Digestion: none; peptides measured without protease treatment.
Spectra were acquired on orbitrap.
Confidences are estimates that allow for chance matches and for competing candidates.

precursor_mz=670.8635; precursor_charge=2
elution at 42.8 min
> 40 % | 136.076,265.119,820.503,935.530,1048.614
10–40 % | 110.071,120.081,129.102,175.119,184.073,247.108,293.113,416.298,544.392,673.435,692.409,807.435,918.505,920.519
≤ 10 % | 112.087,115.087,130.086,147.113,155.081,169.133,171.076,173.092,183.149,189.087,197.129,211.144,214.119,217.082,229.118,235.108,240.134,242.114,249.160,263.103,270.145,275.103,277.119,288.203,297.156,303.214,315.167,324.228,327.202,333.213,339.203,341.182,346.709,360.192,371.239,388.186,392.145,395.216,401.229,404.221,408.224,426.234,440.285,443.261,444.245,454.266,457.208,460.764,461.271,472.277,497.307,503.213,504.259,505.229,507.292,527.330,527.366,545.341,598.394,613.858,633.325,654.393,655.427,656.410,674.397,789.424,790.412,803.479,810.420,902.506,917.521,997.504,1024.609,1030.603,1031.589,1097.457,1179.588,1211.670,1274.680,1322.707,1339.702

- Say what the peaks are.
  935.530: y7, 265.119: a2, 820.503: y6, 1048.614: y8, 136.076: imm(Y), 129.102: y1-H2O, 293.113: b2, 544.392: y4, 120.081: imm(F), 673.435: y5, 416.298: y3, 918.505: y7-NH3, 235.108: internal DF-CO, 229.118: internal ID, 275.103: b2-H2O, 147.113: y1, 303.214: y2, 1211.670: y9, 917.521: y7-H2O, 803.479: y6-NH3, 388.186: b3-H2O, 112.087: imm(R-NH3), 130.086: y1-NH3, 503.213: b4-H2O, 263.103: internal DF, 392.145: internal DFE, 1031.589: y8-NH3, 527.366: y4-NH3, 277.119: internal FE, 655.427: y5-H2O, 1030.603: y8-H2O, 505.229: internal IDFE, 527.330: internal EKIR, 656.410: y5-NH3

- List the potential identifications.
  EYIDFEKIRK (prob. 99%)

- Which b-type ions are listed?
  b2.

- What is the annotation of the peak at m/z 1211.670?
  m/z 1211.670 corresponds to y9, i.e. the last 9 residues (YIDFEKIRK), charge 1+.

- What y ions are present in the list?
  y1, y2, y3, y4, y5, y6, y7, y8 and y9.